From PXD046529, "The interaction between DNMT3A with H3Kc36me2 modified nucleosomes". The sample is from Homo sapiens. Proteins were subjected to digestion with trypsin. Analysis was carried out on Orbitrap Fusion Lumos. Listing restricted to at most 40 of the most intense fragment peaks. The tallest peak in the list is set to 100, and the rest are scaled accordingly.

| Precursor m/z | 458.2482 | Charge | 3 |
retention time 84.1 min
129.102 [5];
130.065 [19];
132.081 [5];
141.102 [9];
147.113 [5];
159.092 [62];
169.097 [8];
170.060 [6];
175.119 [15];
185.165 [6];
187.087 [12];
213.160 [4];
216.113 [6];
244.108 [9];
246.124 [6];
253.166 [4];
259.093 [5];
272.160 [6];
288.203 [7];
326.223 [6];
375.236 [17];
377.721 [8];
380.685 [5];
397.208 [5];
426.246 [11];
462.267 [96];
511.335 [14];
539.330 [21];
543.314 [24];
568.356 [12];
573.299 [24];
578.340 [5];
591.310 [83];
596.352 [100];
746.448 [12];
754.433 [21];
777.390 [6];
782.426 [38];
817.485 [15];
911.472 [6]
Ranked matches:
1. (ac)-LRGGLGWESSLR - favoured, 65%
Measured neutral mass: 1371.723 Da
Ion assignments:
159.092 imm W
175.119 y1
216.113 int. GW-CO
244.108 int. GW
288.203 y2
375.236 y3
380.685 y6-NH3(2+)
426.246 b4
462.267 y4
511.335 a5
539.330 b5
568.356 a6
573.299 y5-H2O
578.340 b6-H2O
591.310 y5
596.352 b6
754.433 a7
777.390 y6
782.426 b7
911.472 b8